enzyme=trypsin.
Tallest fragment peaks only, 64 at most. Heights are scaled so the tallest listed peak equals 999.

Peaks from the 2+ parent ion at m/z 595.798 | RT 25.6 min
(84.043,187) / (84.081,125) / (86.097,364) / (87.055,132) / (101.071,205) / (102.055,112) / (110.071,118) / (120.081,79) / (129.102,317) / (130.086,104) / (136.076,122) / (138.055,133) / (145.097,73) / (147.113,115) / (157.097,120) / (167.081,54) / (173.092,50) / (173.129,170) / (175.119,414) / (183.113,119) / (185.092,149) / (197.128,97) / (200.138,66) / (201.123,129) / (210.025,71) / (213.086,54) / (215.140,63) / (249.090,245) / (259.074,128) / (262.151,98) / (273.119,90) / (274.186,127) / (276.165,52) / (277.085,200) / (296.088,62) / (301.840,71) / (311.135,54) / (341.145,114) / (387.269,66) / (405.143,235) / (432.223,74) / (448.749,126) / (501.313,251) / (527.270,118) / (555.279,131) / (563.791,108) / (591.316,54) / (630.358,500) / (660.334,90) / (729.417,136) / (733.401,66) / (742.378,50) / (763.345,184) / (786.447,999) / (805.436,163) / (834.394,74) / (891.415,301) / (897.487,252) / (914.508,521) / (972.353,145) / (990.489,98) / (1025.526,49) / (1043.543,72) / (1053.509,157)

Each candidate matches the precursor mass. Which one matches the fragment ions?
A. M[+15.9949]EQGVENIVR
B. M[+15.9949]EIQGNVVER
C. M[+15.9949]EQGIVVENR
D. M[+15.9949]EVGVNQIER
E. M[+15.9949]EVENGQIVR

Answer: A, M[+15.9949]EQGVENIVR. A count of matched b and y ions gives 11 for A, 4 for B, 7 for C, 4 for D and 6 for E.

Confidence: confident, 99%
Peak annotations:
175.12  y1
274.19  y2
387.27  y3
501.31  y4
630.36  y5
729.42  y6
786.45  y7
914.51  y8
1043.54  y9
277.09  b2
405.14  b3
897.49  y8-17
448.75  y8-18^2+
1025.53  y9-18
213.09  b2-64
259.07  b2-18
341.15  b3-64
249.09  a2
129.10  internal-GV-28
157.10  internal-GV
84.04  imm E-18
86.10  imm L/I
87.06  imm N
101.07  imm Q
102.06  imm E